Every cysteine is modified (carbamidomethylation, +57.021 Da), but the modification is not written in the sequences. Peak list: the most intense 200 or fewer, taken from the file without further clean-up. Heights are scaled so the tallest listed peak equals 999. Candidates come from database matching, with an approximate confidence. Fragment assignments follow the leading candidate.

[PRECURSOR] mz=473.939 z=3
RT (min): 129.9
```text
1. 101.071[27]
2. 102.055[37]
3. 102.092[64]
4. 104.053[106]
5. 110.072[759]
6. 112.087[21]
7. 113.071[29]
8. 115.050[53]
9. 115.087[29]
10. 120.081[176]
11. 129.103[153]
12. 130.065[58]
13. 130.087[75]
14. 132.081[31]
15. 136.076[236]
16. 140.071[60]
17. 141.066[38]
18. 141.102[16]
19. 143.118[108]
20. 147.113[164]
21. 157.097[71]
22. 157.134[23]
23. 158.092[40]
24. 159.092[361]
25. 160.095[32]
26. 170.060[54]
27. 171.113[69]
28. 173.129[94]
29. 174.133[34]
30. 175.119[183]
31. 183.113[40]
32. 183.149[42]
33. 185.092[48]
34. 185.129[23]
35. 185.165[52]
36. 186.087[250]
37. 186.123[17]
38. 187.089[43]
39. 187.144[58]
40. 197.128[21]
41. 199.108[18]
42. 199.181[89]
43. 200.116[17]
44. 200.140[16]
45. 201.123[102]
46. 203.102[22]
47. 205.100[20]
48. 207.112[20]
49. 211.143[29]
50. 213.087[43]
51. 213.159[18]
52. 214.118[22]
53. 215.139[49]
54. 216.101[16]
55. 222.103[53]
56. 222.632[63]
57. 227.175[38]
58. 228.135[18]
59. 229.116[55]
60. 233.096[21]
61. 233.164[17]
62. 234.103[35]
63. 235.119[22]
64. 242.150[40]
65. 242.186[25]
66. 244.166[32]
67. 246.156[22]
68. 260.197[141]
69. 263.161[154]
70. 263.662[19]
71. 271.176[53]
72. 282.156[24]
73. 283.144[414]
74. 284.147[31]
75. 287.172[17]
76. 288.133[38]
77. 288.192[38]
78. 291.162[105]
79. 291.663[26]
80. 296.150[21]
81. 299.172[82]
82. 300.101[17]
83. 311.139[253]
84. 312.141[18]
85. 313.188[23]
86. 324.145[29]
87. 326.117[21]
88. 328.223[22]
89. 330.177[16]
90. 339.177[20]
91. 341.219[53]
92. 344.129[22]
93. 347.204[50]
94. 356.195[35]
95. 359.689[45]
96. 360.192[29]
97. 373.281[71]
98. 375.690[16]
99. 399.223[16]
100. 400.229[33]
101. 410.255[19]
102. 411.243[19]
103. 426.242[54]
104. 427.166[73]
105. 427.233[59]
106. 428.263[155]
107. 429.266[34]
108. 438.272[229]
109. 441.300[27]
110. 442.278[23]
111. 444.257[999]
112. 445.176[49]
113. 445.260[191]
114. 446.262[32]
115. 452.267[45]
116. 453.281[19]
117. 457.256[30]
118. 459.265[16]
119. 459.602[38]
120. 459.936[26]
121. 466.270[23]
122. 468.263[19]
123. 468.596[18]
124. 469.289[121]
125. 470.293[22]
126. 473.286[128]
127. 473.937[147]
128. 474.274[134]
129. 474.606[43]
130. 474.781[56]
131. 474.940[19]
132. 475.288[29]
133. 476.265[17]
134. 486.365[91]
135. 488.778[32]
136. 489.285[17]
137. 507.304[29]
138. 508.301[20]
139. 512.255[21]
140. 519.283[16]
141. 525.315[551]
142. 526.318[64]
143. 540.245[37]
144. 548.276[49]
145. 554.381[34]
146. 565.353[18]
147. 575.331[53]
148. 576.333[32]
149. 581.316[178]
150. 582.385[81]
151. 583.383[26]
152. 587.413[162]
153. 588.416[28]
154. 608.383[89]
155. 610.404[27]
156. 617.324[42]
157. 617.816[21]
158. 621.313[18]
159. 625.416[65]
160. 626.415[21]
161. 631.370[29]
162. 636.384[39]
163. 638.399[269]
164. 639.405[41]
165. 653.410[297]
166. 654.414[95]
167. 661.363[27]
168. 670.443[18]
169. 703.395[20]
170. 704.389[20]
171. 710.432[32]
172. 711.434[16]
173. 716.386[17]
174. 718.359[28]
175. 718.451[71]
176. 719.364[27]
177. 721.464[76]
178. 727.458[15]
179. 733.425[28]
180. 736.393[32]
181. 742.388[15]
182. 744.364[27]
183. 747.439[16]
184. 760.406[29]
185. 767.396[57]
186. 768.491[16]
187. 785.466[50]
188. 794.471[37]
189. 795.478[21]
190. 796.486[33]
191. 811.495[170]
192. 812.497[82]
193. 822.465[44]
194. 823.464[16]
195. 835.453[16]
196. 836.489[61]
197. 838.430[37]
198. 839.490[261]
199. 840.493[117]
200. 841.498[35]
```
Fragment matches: 110.072: immonium H | 112.087: immonium R-NH3 | 158.092: y1-NH3 | 159.092: immonium W | 160.095: immonium W M+1 | 175.119: y1 | 200.116: b1 | 214.118: y4-NH3(2+) | 222.632: y4(2+) | 246.156: y2 | 282.156: b2-NH3 | 291.162: y5(2+) | 291.663: y5(2+) M+1 | 330.177: y3-NH3 | 339.177: b3-NH3 | 347.204: y3 | 375.690: y6-NH3(2+) | 411.243: b7-H2O(2+) | 426.242: y4-H2O | 427.233: y4-NH3 | 444.257: y4 | 445.260: y4 M+1 | 446.262: y4 M+2 | 452.267: b4-NH3 | 468.263: precursor-NH3(3+) | 468.596: precursor-NH3(3+) M+1 | 469.289: b4 | 470.293: b4 M+1 | 473.937: precursor(3+) | 474.274: precursor(3+) M+1 | 474.606: precursor(3+) M+2 | 474.940: precursor(3+) M+3 | 476.265: y8(2+) | 488.778: b8(2+) | 489.285: b8(2+) M+1 | 581.316: y5 | 625.416: a6 | 626.415: a6 M+1 | 636.384: b6-NH3 | 653.410: b6 | 654.414: b6 M+1 | 767.396: y6 | 811.495: a7 | 812.497: a7 M+1 | 822.465: b7-NH3 | 823.464: b7-NH3 M+1 | 838.430: y7 | 839.490: b7 | 840.493: b7 M+1 | 841.498: b7 M+2
Proposed peptides:
  [+43.0058]-RVGIIAWHPTAR: 99%
Modifications: carbamylation on the N-terminus | Elemental formula: C64H102N22O15 | Monoisotopic mass: 1418.7895 Da | Matched intensity: 38% | Backbone bonds with an ion: 9 of 11 | Protein match: Coronin-1B (CORO1B, Q9BR76) | Position in protein: 134-145 | Species: Homo sapiens | Precursor neutral mass: 1418.795 Da | Residues whose order the peaks leave open: V2-I4

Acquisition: The sample analysed here came from Homo sapiens. Sample details: material: cell line; strain: SNU119. For digestion, trypsin was used. Fragment ions were generated by HCD.